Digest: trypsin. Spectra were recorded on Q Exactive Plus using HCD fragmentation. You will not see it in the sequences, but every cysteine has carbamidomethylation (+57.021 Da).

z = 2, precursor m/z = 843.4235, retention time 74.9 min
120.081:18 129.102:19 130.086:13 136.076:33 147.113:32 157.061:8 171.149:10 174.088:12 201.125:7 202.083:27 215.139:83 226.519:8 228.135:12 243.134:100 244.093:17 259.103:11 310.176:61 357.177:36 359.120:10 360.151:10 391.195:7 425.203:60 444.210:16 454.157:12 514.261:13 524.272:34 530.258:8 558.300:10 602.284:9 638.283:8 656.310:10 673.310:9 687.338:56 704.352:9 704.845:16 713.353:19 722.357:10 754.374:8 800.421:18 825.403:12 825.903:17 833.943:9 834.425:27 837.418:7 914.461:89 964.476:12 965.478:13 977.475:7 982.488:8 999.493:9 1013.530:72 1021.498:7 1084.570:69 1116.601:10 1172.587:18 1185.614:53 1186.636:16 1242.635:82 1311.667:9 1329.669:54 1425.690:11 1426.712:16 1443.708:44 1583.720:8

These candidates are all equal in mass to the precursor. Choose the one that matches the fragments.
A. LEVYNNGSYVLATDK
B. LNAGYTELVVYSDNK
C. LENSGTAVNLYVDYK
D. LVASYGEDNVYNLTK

C
Matched b and y fragment ions: 4 for A, 3 for B, 19 for C and 1 for D.

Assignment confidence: 99%
Peak labels: 129.102 [y1-H2O], 130.086 [y1-NH3], 136.076 [imm. Y], 147.113 [y1], 174.088 [internal-NS-CO], 202.083 [internal-NS], 215.139 [a2], 228.135 [internal-NL], 243.134 [b2], 244.093 [internal-EN], 259.103 [internal-NSG], 310.176 [y2], 357.177 [b3], 360.151 [internal-NSGT], 391.195 [internal-NLY], 425.203 [y3], 444.210 [b4], 524.272 [y4], 602.284 [b6], 673.310 [b7], 687.338 [y5], 713.353 [y13-H2O^2], 722.357 [y13^2], 754.374 [b8-H2O], 800.421 [y6], 834.425 [prec-H2O^2], 914.461 [y7], 982.488 [b10-NH3], 1013.530 [y8], 1084.570 [y9], 1185.614 [y10], 1242.635 [y11], 1311.667 [y12-H2O], 1329.669 [y12], 1425.690 [y13-H2O], 1443.708 [y13]